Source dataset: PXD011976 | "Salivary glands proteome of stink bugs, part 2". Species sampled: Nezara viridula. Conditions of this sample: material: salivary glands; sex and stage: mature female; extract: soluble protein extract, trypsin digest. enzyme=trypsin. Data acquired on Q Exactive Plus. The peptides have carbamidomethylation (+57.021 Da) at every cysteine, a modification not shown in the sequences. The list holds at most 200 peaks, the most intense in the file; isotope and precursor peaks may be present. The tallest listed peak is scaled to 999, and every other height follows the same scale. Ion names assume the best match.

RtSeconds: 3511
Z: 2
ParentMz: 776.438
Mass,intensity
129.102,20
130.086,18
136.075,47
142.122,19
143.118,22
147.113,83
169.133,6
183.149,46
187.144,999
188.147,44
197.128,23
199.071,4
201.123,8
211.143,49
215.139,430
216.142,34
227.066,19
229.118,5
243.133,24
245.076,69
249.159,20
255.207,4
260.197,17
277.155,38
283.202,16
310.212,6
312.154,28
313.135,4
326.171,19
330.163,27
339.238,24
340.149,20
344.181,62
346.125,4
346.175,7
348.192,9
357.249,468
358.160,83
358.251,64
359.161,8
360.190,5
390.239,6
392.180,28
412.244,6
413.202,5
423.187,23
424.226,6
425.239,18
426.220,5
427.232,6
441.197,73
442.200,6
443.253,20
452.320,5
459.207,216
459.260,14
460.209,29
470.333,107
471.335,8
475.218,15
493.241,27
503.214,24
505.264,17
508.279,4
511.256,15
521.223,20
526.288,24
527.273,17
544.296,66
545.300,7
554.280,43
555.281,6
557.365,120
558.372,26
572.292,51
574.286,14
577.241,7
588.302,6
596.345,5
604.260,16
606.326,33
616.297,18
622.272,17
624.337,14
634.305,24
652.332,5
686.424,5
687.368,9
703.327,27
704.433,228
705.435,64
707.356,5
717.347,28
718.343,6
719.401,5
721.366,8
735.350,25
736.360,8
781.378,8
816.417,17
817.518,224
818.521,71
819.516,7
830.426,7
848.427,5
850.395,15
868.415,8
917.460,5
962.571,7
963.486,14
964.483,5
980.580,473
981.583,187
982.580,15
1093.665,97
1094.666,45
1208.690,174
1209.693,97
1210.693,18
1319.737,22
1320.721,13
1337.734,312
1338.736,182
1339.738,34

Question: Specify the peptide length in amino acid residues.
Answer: 13 residues.

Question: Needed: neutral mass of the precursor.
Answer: Multiplying (m/z − 1.00728) by 2 gives a neutral mass of 1550.861 Da.

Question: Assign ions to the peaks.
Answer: 147.113 y1 +K, 260.197 y2 +I, 357.249 y3 +P, 470.333 y4 +L, 557.365 y5 +S, 704.433 y6 +F, 817.518 y7 +L, 980.580 y8 +Y, 1093.665 y9 +I, 1208.690 y10 +D, 1337.734 y11 +E, 215.139 b2 +TL, 344.181 b3 +E, 459.207 b4 +D, 572.292 b5 +I, 735.350 b6 +Y, 129.102 y1-H2O, 130.086 y1-NH3, 339.238 y3-H2O, 452.320 y4-H2O, 686.424 y6-H2O, 962.571 y8-H2O, 197.128 b2-H2O, 326.171 b3-H2O, 441.197 b4-H2O, 554.280 b5-H2O, 717.347 b6-H2O, 830.426 b7-H2O, 187.144 a2, 544.296 a5, 707.356 a6, 183.149 LP-CO internal, 201.123 SL internal, 211.143 LP internal, 227.066 ED-H2O internal, 229.118 DI internal, 243.133 LE internal, 245.076 ED internal, 249.159 IY-CO internal, 277.155 IY internal, 340.149 LED-H2O internal, 348.192 LFS internal, 358.160 LED internal, 390.239 IYL internal, 392.180 DIY internal, 424.226 YLF internal, 505.264 DIYL internal, 511.256 YLFS internal, 521.223 EDIY internal, 136.075 imm(Y), 188.147 a2 13C, 216.142 b2 13C, 358.251 y3 13C, 359.161 LED internal 13C, 442.200 b4-H2O 13C, 460.209 b4 13C, 471.335 y4 13C, 545.300 a5 13C, 555.281 b5-H2O 13C, 558.372 y5 13C, 705.435 y6 13C, 818.521 y7 13C, 819.516 y7 13C2, 981.583 y8 13C, 982.580 y8 13C2, 1094.666 y9 13C, 1209.693 y10 13C, 1210.693 y10 13C2, 1338.736 y11 13C, 1339.738 y11 13C2

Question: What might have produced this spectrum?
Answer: TLEDIYLFSLPIK (confidence 0.99)

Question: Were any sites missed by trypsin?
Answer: Zero.

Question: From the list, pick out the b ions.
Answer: b2, b3, b4, b5 and b6.

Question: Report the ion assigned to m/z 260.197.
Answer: Assignment for m/z 260.197: y2, i.e. the last 2 residues (IK), charge 1+.

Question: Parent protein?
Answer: Small ribosomal subunit protein uS5 (NEZAVI_LOCUS8399, A0A9P0HAU4), residues 242 to 254 (other genes whose proteins hold it: 6).